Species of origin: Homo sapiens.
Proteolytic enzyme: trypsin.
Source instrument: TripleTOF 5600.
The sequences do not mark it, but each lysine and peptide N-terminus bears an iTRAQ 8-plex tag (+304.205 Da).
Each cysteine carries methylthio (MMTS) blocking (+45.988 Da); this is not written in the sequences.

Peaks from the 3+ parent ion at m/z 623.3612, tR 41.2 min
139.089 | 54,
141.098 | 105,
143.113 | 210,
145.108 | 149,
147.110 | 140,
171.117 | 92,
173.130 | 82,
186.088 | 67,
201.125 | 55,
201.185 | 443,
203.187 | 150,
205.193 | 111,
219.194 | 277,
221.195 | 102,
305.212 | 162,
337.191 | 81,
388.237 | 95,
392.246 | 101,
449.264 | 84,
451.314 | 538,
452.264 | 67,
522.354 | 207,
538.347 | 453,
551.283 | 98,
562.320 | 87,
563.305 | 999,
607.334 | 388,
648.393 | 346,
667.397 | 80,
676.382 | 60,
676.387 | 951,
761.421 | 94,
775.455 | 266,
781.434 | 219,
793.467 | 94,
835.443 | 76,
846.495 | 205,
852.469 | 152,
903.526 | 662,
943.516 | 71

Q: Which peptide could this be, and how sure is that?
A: SGNIVAGIANESK (confidence 99%)

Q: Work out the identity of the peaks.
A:
b3 563.305
b4 676.387
b7 903.526
y1 451.314
y2 538.347
a4 648.393
b5 775.455
y4 781.434
b6 846.495
tag ion 305.212
y5 852.469
b1 392.246
b2 449.264
y3 667.397
y5-NH3 835.443
AN internal 186.088

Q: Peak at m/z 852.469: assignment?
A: The ion at m/z 852.469 is y5, corresponding to the last 5 residues (ANESK), charge 1+.

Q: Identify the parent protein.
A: GMP synthase [glutamine-hydrolyzing] (GMPS, P49915), residues 170 to 182.

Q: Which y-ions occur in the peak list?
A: y1, y2, y3, y4 and y5.

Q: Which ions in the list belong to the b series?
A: b1, b2, b3, b4, b5, b6 and b7.